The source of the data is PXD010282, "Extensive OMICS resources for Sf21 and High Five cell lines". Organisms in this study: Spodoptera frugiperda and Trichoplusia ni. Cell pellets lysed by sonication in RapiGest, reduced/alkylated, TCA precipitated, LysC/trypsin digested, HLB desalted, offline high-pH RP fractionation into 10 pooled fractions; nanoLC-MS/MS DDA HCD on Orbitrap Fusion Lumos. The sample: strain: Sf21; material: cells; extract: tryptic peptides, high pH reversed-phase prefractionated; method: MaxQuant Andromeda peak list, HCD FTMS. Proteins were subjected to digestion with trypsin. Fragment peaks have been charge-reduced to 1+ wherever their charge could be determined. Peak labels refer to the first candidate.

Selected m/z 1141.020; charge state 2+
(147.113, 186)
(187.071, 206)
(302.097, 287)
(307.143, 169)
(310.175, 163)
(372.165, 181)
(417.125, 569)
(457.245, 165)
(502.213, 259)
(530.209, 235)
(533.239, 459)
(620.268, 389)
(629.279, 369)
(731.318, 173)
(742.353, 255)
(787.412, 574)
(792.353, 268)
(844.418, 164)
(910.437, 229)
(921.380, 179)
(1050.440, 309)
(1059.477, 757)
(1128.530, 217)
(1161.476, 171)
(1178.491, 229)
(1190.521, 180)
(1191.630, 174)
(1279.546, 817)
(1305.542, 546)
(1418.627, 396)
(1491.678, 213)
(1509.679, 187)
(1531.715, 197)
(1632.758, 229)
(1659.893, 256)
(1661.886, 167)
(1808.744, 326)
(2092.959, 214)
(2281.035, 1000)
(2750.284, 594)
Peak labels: p (2281.035); a5 (502.213); b5 (530.209); y18 (2092.959); y13 (1491.678)
Peptide candidates: {"STPEDIFHC(cam)QSPVMSATFAR": "toss-up, 60%", "NFKESADANGNMYSYKNAEK": "long shot, 5%"}